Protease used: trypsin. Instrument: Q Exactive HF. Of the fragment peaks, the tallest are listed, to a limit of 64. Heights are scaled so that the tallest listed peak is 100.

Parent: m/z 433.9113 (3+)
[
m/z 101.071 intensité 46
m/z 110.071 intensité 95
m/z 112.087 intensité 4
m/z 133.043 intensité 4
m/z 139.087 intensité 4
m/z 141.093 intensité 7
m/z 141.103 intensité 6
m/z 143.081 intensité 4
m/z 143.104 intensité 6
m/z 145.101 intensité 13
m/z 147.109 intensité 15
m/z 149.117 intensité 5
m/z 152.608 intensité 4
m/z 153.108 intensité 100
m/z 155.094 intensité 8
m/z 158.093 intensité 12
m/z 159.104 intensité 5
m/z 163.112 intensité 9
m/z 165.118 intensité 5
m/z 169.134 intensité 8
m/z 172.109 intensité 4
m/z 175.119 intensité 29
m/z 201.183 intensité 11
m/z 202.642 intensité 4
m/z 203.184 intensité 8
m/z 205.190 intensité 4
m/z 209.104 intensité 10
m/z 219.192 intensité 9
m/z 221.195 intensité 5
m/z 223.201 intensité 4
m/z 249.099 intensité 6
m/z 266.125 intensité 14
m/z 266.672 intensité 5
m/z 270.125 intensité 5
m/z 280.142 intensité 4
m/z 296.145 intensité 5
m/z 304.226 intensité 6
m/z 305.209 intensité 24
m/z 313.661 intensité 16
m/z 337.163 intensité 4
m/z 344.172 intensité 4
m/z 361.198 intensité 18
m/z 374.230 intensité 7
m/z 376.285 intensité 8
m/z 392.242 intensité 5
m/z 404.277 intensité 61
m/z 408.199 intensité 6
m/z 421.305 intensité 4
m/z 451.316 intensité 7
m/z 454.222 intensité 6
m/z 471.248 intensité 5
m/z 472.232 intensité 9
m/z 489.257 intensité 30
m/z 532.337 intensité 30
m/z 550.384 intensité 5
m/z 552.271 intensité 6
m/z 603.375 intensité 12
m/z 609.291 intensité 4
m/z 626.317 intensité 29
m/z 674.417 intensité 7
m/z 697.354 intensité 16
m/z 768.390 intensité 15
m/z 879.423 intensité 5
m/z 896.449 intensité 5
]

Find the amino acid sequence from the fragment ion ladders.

The precursor's neutral mass is 1298.712 Da, given m/z 433.9113 and charge 3+.

Beginning at water plus a proton (19.018), read the y ions from the C-terminus:
y1 175.119: +156.101 = R
y2 361.198: +186.079 = W
y3 489.257: +128.059 = Q
y4 626.317: +137.060 = H
y5 697.354: +71.037 = A
y6 768.390: +71.036 = A
y7 896.449: +128.059 = Q
From the final y ion to the whole peptide (MH+): 403.27 = V with the terminal +304.21

b ladder as read from the N-terminus, with a proton (1.007) as the base:
b1 404.277: +403.270 = V with the terminal +304.21
b2 532.337: +128.060 = Q
b3 603.375: +71.038 = A
b4 674.417: +71.042 = A

The spectrum matches (itraq8)-VQAAHQWR, whose calculated mass is 1298.715 Da.

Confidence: firm
Ions assigned: 101.071 Imm-Q | 110.071 Imm-H | 112.087 Imm-R-NH3 | 143.081 int AA | 158.093 y1-NH3 | 175.119 y1 | 209.104 int AH | 266.125 int HQ | 280.142 int AAH | 313.661 y4^2 | 337.163 int AHQ | 344.172 y2-NH3 | 361.198 y2 | 376.285 a1 | 404.277 b1 | 408.199 int QAAH | 471.248 y3-H2O | 472.232 y3-NH3 | 489.257 y3 | 532.337 b2 | 603.375 b3 | 609.291 y4-NH3 | 626.317 y4 | 674.417 b4 | 697.354 y5 | 768.390 y6 | 879.423 y7-NH3 | 896.449 y7